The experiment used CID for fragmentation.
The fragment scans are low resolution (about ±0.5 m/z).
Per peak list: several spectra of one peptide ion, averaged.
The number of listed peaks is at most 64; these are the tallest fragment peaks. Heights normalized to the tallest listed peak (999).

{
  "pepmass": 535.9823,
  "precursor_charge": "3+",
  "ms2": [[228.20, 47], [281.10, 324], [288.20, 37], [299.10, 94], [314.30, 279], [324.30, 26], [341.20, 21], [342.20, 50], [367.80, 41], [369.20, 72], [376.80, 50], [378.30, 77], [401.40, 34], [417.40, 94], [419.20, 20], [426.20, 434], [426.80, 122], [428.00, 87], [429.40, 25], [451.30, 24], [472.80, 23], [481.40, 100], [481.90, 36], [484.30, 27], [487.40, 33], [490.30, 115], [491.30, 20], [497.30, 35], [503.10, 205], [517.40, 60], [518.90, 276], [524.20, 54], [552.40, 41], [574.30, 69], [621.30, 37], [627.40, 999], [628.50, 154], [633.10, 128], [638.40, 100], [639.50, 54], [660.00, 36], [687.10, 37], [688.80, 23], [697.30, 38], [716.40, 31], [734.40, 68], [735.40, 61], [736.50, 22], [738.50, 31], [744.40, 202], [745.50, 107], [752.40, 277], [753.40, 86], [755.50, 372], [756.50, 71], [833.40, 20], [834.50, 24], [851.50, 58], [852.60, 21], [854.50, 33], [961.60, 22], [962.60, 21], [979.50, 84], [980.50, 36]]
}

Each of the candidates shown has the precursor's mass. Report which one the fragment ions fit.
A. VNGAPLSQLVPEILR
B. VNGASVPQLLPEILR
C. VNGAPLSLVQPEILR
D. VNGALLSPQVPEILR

(C)

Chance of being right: 99%
Interpreted peaks:
288.20  y2+
314.30  y5++ or a4+
342.20  b4+
401.40  y3+
417.40  b9-H2O++
426.20  b9++
481.40  b10-H2O++
484.30  y8++
490.30  b10++
518.90  y9-H2O++
552.40  b6+
627.40  y5+
628.50  y5+ isotope
633.10  y11++
752.40  b8+
753.40  b8+ isotope
755.50  y6+
756.50  y6+ isotope
851.50  b9+
852.60  b9+ isotope
854.50  y7+
979.50  b10+
980.50  b10+ isotope